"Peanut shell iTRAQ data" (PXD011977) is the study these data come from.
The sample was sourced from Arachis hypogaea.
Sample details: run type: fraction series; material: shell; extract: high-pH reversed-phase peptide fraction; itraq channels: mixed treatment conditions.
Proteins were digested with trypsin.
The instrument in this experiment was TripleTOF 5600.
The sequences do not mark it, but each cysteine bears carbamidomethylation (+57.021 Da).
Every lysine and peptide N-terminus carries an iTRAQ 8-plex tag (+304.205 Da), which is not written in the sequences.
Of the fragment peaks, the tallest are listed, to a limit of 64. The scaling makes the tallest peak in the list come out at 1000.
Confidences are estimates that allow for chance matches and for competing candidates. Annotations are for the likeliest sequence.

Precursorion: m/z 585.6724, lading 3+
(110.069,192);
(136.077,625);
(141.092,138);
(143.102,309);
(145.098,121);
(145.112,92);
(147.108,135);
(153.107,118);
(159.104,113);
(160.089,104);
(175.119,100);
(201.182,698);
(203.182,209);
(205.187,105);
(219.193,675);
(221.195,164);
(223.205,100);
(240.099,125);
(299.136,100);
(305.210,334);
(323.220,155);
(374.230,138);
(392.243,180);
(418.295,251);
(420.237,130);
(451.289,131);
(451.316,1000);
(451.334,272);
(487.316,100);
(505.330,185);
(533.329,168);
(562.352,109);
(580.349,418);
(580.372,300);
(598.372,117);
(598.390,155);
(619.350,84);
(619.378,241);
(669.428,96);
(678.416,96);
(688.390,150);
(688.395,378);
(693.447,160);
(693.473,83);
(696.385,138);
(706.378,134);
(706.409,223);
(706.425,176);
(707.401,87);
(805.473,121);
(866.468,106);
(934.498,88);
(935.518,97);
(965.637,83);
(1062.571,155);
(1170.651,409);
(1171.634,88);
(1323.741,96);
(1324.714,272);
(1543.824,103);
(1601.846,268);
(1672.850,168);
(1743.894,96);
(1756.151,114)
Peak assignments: cleaved tag 305.210, b1 392.243, y1 451.316, b2-H2O 487.316, b2 505.330, y2-H2O 562.352, y2 580.349, b3 619.378, b4-H2O 688.395, y3 693.447, b4 706.409, b5 805.473, b6 934.498, b7 1062.571
Possible sequences:
1. SINSVEQIEK 99%
Modifications: only the fixed ones | Elemental formula: C62[13C]14H131N19[15N]2O25 | Calculated mass: 1754.0035 Da | Precursor mass error: -4.6 ppm | Backbone bonds with an ion: 9 of 9 | Observed mass: 1753.995 Da | Residues whose order the peaks leave open: none